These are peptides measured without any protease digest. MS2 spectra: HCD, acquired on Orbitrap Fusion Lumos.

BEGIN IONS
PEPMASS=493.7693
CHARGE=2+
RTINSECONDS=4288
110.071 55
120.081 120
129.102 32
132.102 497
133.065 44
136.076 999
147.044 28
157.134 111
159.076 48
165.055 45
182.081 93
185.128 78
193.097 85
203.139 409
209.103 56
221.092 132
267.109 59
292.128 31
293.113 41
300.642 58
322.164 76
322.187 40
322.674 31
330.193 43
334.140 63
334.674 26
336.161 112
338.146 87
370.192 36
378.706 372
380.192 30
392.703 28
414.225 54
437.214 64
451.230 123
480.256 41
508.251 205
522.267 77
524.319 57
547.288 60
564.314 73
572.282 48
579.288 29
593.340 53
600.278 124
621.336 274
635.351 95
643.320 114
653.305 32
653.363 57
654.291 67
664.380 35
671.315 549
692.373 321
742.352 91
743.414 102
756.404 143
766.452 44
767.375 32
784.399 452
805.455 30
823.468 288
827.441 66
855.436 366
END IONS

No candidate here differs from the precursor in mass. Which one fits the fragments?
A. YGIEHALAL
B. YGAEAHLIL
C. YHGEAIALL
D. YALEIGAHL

A, i.e. YGIEHALAL. b and y ions matched in the spectrum: 14 for A, 7 for B, 6 for C and 3 for D.

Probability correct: 99%
Assigned peaks: 132.102 -> y1, 203.139 -> y2, 524.319 -> y5, 653.363 -> y6, 766.452 -> y7, 823.468 -> y8, 221.092 -> b2, 600.278 -> b5, 300.642 -> b5 2+, 671.315 -> b6, 336.161 -> b6 2+, 784.399 -> b7, 392.703 -> b7 2+, 855.436 -> b8, 185.128 -> y2-H2O, 635.351 -> y6-H2O, 805.455 -> y8-H2O, 653.305 -> b6-H2O, 193.097 -> a2, 572.282 -> a5, 643.320 -> a6, 756.404 -> a7, 827.441 -> a8, 209.103 -> internal HA, 267.109 -> internal EH, 322.187 -> internal HAL, 338.146 -> internal EHA, 380.192 -> internal IEH, 437.214 -> internal GIEH, 451.230 -> internal IEHA, 110.071 -> H immonium, 136.076 -> Y immonium